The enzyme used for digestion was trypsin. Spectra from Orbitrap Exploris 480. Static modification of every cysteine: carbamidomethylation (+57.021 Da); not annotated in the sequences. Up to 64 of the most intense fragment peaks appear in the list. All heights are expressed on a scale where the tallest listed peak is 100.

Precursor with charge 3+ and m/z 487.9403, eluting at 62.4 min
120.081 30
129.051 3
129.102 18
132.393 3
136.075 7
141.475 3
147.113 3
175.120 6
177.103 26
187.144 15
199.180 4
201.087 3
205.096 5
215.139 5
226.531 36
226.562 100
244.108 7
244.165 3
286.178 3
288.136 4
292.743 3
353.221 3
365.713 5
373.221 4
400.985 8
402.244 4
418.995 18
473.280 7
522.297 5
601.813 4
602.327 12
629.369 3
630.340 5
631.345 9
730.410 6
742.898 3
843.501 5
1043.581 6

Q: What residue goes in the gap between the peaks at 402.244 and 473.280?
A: A difference of 71.036 is observed; it matches alanine (A), residue mass 71.037.

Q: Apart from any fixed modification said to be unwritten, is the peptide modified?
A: No, there is none to report.

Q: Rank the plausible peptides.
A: GFTLAELKEAGIGR [99%]

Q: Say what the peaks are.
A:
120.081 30 imm F
129.051 3 unassigned
129.102 18 unassigned
132.393 3 unassigned
136.075 7 unassigned
141.475 3 unassigned
147.113 3 unassigned
175.120 6 y1
177.103 26 a2
187.144 15 unassigned
199.180 4 unassigned
201.087 3 unassigned
205.096 5 b2
215.139 5 unassigned
226.531 36 unassigned
226.562 100 unassigned
244.108 7 unassigned
244.165 3 unassigned
286.178 3 internal TLA
288.136 4 b3-H2O
292.743 3 unassigned
353.221 3 unassigned
365.713 5 y7^2+
373.221 4 unassigned
400.985 8 unassigned
402.244 4 y4
418.995 18 unassigned
473.280 7 y5
522.297 5 y10^2+
601.813 4 unassigned
602.327 12 y6
629.369 3 y12^2+
630.340 5 unassigned
631.345 9 unassigned
730.410 6 y7
742.898 3 unassigned
843.501 5 y8
1043.581 6 y10

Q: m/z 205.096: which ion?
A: The signal at m/z 205.096 corresponds to b2, namely the first 2 residues (GF), charge 1+.

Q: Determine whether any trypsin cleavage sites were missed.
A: 1 (after K8).